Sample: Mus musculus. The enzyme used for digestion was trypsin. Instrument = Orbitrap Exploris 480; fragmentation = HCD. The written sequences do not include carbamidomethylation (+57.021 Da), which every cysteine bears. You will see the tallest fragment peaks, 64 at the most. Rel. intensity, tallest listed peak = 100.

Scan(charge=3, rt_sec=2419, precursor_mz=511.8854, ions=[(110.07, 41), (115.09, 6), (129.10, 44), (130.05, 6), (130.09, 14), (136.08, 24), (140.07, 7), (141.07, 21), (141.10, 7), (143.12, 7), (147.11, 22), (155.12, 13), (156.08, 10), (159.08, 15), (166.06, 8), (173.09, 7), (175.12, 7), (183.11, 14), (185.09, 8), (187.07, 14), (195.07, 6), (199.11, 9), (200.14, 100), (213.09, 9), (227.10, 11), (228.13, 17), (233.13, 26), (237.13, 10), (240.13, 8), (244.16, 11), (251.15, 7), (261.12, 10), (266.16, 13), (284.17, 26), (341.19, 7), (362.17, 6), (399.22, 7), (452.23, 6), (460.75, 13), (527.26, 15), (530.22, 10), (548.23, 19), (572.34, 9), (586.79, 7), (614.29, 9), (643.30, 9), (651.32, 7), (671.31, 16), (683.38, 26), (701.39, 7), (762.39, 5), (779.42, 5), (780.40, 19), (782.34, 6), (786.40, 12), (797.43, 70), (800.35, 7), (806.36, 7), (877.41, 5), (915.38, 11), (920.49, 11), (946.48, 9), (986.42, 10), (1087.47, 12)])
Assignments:
- 147.11: y1
- 284.17: y2
- 341.19: y3
- 527.26: y5
- 614.29: y6
- 671.31: y7
- 800.35: y8
- 915.38: y9
- 986.42: y10
- 1087.47: y11
- 187.07: b2
- 548.23: b5
- 129.10: y1-H2O
- 130.09: y1-NH3
- 266.16: y2-H2O
- 782.34: y8-H2O
- 530.22: b5-H2O
- 159.08: a2
- 362.17: int(PYT)
- 110.07: imm(H)
- 136.08: imm(Y)
Candidates:
- ADPYTADEGSGEGHK | 0.99
Chemical formula: C63H92N18O27; Error: -2.3 ppm; Share of listed intensity explained: 37%; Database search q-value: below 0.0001; Protein: Ubiquitin carboxyl-terminal hydrolase 47 (Usp47, Q8BY87); Protein positions: 1037-1051; Species: Mus musculus; Residues whose order the peaks leave open: A1-D2, P3-Y4, G11-E12